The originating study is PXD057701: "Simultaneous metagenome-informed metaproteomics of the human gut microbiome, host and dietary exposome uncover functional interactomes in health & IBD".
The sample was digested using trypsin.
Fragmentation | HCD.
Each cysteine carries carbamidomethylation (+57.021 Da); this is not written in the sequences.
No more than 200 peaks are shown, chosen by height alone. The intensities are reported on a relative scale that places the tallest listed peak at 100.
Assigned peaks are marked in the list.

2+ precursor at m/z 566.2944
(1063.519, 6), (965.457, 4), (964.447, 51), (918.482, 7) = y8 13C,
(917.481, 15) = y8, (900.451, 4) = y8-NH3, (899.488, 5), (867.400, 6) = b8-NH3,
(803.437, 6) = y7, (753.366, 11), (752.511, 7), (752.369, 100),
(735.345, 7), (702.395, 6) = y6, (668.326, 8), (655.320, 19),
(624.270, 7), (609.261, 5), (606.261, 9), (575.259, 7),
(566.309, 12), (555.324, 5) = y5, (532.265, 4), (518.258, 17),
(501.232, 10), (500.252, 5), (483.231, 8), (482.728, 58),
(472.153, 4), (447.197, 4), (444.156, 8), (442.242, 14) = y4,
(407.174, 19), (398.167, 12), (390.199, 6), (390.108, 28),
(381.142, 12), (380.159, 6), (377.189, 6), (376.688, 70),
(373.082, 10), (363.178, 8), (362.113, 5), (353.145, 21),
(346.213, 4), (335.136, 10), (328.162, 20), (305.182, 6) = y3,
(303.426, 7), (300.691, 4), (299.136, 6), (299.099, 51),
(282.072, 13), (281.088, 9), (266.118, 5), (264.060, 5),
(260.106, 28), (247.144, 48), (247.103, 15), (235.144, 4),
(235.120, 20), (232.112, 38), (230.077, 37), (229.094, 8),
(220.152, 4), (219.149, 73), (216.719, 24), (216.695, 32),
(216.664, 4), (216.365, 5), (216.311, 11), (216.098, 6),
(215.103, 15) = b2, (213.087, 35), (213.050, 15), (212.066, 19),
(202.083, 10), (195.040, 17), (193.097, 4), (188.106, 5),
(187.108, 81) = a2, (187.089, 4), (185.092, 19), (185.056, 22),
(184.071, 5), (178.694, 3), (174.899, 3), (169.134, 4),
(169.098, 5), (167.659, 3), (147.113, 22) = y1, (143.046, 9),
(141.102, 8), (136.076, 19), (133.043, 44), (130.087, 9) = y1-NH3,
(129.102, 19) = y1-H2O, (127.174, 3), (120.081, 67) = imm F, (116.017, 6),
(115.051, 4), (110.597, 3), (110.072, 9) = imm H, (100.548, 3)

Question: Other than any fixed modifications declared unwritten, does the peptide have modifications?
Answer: None to report.

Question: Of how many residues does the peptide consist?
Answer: 10 residues.

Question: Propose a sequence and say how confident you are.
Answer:
  DVNTFIHGTK: 0.99
Likely interfering peptide: DNCVFVPDPHQNEK, 3+, precursor 566.92. Ions: b2 (230.077) | b3 (390.108) | y3 (390.199) | y4 (518.258) | y5 (655.320) | y6 (752.369) | y8 (964.447) | y9 (1063.519)